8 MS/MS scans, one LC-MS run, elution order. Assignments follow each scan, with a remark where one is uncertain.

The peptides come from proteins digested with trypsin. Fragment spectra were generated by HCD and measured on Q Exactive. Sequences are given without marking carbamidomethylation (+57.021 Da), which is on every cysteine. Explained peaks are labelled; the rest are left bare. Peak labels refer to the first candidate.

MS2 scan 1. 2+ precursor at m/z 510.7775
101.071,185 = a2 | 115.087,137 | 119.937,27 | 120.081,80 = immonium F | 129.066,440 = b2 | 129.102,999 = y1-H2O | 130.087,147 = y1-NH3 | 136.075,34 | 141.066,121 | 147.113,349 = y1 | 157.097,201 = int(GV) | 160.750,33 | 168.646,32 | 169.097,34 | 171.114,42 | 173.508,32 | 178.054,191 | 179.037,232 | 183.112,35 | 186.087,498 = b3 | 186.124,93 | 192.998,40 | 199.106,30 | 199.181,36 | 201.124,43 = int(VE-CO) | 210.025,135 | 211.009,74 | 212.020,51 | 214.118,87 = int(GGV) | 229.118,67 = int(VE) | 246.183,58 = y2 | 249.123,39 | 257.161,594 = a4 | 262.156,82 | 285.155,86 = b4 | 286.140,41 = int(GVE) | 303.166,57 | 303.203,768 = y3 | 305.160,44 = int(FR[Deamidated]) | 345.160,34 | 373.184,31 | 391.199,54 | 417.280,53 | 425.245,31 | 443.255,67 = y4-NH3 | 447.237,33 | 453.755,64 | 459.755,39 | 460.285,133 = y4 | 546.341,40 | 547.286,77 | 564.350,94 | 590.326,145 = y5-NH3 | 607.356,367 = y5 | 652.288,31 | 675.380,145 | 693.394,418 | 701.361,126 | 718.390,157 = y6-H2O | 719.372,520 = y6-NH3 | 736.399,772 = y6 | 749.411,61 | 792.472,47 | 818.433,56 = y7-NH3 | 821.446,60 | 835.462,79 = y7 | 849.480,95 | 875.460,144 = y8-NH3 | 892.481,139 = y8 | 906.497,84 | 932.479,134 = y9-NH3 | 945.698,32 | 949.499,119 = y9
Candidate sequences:
  AGGVEFR[Deamidated]GVK - high
Error: +0.4 ppm | Bonds covered: 9 of 9 | Neutral mass: 1019.540 Da | Residues the ladder does not order: none

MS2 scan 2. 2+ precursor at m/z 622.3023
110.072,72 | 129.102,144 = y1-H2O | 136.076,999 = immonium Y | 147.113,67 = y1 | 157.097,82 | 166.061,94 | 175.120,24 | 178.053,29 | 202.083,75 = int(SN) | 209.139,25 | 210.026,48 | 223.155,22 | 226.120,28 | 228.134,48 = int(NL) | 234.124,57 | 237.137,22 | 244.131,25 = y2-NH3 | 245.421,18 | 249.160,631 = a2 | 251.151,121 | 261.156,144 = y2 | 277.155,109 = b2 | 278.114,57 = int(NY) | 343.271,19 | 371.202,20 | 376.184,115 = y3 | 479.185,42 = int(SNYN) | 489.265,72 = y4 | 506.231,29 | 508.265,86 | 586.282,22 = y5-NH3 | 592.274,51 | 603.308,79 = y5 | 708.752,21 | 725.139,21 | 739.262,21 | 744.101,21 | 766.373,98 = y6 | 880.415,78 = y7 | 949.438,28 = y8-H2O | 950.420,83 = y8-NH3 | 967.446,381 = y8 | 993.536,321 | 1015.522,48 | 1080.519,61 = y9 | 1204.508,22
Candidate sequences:
  YLSNYNLN[Deamidated]NK - very high
Error: +1.6 ppm | Bonds covered: 9 of 9 | Neutral mass: 1242.590 Da | Residues the ladder does not order: none

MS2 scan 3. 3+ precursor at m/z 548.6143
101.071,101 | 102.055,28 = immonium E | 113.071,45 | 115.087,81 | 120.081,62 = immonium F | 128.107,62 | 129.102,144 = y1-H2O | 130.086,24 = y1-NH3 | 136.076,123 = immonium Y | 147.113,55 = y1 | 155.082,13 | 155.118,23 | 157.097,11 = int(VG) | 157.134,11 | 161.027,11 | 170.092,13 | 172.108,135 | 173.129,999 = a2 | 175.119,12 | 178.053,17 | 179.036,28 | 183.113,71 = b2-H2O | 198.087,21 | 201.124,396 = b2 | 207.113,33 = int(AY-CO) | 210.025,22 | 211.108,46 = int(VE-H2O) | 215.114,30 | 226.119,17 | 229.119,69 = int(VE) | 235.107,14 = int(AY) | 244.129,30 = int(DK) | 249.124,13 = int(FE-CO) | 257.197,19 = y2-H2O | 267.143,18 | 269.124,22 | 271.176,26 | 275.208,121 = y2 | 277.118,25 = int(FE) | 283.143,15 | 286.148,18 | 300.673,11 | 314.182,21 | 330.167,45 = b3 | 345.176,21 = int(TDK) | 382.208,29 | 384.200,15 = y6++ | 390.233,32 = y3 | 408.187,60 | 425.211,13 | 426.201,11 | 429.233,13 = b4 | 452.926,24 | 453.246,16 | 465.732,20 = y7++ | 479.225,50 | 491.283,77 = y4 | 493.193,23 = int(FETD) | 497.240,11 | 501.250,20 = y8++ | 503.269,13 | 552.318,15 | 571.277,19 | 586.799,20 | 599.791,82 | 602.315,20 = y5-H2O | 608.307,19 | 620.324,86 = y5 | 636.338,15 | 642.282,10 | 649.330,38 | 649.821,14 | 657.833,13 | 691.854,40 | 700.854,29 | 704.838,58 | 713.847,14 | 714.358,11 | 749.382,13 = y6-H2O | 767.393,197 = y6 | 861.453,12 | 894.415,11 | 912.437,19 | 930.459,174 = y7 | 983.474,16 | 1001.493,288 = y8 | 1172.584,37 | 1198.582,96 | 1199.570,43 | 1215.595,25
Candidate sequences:
  TVEVGRAYFETDKK picked at isotope +1 - high
Bonds covered: 11 of 13 | Neutral mass: 1642.821 Da (M+1 peak) | Residues the ladder does not order: T1-V2, G5-R6

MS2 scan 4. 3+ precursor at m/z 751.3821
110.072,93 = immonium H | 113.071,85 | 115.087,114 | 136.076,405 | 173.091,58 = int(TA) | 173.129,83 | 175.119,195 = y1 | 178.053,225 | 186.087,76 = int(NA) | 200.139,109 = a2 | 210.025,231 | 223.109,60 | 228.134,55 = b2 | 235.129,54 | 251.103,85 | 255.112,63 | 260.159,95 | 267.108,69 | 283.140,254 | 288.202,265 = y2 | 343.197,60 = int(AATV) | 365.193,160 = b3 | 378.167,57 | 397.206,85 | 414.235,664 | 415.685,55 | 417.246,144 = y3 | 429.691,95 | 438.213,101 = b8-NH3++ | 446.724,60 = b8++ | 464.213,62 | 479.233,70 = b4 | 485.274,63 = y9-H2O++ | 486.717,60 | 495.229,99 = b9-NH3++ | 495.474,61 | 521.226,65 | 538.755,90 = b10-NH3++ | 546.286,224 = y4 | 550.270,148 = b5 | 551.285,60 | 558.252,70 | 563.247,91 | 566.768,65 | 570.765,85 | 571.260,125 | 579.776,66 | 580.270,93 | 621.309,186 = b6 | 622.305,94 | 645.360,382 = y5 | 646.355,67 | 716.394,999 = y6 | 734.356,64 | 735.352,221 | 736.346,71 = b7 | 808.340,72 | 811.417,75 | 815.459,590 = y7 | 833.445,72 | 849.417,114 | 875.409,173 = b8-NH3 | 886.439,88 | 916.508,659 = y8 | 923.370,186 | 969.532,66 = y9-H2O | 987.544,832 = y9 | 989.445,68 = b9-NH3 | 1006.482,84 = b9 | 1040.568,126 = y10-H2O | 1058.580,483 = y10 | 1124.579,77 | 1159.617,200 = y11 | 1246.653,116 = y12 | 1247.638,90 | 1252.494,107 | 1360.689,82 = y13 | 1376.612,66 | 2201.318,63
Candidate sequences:
  NLHNAAN[Deamidated]RNSTAATVAVEELR - moderate
  NLHNAANRN[Deamidated]STAATVAVEELR - very low
Neutral mass: 2251.124 Da

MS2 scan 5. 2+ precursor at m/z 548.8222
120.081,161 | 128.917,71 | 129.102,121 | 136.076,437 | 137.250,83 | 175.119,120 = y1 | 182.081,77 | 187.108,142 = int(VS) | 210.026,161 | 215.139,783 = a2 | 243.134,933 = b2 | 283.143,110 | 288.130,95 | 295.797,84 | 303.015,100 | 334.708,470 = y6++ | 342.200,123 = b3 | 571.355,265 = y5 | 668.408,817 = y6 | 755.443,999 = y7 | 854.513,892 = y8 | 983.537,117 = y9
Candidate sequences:
  LEVSPPVTVR - very high
Error: +0.9 ppm | Bonds covered: 6 of 9 | Protein match: Protein-arginine deiminase type-4 (PADI4, Q9UM07) | Protein positions: 410-419 | Neutral mass: 1095.630 Da | Residues the ladder does not order: P6-V9

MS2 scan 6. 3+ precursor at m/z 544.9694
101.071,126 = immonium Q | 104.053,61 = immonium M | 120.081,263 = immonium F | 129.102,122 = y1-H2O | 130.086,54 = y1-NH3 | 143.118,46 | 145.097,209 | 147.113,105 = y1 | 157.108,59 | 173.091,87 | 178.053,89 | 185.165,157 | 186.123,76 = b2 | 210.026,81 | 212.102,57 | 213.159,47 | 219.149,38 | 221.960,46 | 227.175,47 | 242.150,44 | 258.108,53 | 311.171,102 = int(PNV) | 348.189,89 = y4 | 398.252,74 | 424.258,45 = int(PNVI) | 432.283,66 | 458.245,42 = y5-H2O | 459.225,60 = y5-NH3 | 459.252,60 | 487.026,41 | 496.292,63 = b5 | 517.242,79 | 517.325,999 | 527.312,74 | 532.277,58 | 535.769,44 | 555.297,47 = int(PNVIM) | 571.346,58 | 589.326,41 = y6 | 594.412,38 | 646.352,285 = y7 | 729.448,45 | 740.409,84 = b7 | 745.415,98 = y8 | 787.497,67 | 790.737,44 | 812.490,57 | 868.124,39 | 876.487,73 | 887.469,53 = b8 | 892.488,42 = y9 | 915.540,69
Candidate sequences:
  GKPNVIMFVGLQGSGK picked at isotope +1 - very high
Bonds covered: 8 of 15 | Neutral mass: 1631.886 Da (M+1 peak) | Residues the ladder does not order: G1-K2, P3-V5, I6-M7, L11-Q12, G13-G15

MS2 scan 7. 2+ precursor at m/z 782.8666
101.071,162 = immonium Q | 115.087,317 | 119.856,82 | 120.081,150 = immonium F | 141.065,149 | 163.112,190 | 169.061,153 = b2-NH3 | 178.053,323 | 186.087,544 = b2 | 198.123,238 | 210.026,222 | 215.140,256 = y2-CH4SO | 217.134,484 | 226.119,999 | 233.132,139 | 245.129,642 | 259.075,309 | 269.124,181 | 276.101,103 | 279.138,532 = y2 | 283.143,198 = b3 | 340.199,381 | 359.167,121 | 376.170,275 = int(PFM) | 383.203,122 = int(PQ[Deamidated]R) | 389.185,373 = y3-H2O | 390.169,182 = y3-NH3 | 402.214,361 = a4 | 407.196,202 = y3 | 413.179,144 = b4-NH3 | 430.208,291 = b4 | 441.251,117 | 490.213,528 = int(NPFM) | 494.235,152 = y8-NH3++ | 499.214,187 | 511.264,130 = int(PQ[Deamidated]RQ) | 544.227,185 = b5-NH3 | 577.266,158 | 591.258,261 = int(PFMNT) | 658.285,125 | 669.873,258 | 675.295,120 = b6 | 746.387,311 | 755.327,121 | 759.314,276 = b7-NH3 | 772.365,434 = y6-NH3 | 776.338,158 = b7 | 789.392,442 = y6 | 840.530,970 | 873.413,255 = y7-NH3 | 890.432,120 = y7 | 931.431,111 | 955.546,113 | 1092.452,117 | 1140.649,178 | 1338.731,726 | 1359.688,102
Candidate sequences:
  ANPFMNTPQ[Deamidated]RQM[Oxidation]L - low
  ANPFMNTPQRQ[Deamidated]M[Oxidation]L - low
Neutral mass: 1563.719 Da

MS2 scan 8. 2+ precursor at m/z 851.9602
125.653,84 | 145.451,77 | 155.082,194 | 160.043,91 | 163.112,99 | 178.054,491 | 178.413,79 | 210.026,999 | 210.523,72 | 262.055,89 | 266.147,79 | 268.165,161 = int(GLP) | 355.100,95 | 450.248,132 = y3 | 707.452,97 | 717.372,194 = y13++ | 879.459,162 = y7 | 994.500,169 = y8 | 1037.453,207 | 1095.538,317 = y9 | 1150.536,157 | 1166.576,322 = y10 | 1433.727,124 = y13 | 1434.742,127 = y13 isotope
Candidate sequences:
  VGLPGLATDTQTVFQR - high
Error: +0.5 ppm | Bonds covered: 6 of 15 | Neutral mass: 1701.906 Da | Residues the ladder does not order: V1-L3, P4-L6, T10-V13, F14-R16